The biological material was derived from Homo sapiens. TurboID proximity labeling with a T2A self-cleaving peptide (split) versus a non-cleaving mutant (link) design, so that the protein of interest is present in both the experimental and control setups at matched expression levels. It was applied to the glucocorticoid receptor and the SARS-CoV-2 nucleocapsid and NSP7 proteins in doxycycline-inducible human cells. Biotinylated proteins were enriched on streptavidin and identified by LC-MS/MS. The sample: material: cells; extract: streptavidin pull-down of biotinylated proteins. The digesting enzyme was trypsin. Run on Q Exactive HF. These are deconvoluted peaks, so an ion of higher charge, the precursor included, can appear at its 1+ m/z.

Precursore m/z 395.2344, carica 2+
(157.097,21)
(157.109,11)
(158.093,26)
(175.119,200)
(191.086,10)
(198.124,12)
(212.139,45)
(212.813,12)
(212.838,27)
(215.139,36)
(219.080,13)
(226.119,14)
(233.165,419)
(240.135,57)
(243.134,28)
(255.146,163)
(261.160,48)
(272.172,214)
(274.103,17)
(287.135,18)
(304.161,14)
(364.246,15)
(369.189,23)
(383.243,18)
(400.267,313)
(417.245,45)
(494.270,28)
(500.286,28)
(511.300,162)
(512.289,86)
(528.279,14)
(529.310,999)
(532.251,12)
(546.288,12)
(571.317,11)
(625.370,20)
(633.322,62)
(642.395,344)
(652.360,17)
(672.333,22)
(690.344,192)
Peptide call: FLGISPR
Confidence: about even
Could also be: FLGVTPR, less likely
More than one peptide fits the precursor and some of the fragments.
Fragment matches (best match): 157.109 [y1-H2O]; 158.093 [y1-NH3]; 175.119 [y1]; 233.165 [a2]; 255.146 [y2-NH3]; 261.160 [b2]; 272.172 [y2]; 500.286 [b5-H2O]; 511.300 [y5-H2O]; 512.289 [y5-NH3]; 529.310 [y5]; 625.370 [y6-NH3]; 642.395 [y6]